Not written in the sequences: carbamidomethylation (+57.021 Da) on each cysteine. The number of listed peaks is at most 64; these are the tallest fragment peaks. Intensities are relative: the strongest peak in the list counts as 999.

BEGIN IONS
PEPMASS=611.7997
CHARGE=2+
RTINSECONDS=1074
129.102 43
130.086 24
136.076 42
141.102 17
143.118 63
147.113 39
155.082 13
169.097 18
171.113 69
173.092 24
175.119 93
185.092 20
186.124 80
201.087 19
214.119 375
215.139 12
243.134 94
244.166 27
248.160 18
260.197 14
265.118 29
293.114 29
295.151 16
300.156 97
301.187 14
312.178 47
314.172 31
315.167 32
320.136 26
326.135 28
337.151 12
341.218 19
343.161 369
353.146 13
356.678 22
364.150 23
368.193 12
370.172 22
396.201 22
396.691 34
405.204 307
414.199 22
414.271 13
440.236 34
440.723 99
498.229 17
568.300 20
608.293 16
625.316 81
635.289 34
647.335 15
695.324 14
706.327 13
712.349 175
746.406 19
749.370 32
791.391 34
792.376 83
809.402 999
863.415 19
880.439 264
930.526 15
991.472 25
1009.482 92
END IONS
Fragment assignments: {"y1 +R": 175.119, "y2 +H": 312.178, "y3 +Q": 440.236, "y4 +Q": 568.300, "y5 +G": 625.316, "y6 +S": 712.349, "y6 2+": 356.678, "y7 +P": 809.402, "y7 2+": 405.204, "y8 +A": 880.439, "y8 2+": 440.723, "y9 +E": 1009.482, "b2 +(carb)-GL": 214.119, "b3 +E": 343.161, "b4 +A": 414.199, "y2-NH3": 295.151, "y5-NH3": 608.293, "y6-NH3": 695.324, "y7-H2O": 791.391, "y7-NH3": 792.376, "y7-H2O 2+": 396.201, "y7-NH3 2+": 396.691, "y8-NH3": 863.415, "y9-H2O": 991.472, "a2": 186.124, "a3": 315.167, "int AP-CO": 141.102, "int AP": 169.097, "int EA-CO": 173.092, "int PS": 185.092, "int EA": 201.087, "int LE-CO": 215.139, "int LE": 243.134, "int LEA": 314.172, "int PSGQ": 370.172, "int PSGQQ": 498.229, "int PSGQQH": 635.289}
Possible sequences:
- (carb)-GLEAPSGQQHR (99%)
Modified residues: carbamylation on the N-terminus
Share of listed intensity explained: 83%
Source protein: Unconventional myosin-IXb (MYO9B, Q13459)
Residues: 1455-1465
Measured neutral mass: 1221.585 Da
Further peaks fit a co-eluting peptide: YEAIVEENKK, 2+, precursor 611.82. Ions: y1 147.113, b2 293.114, b3 364.150, y5 647.335, y6 746.406, y8 930.526

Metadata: The sample analysed here came from Homo sapiens. Recorded for this sample: clinical group: histologically normal; time: adult; material: CD4+ T cells; extract: basic reversed-phase peptide fractionation; method: basic reversed-phase fractionation, LTQ Orbitrap Elite; fraction: 08. Enzyme used for proteolysis: trypsin. Fragmentation | HCD.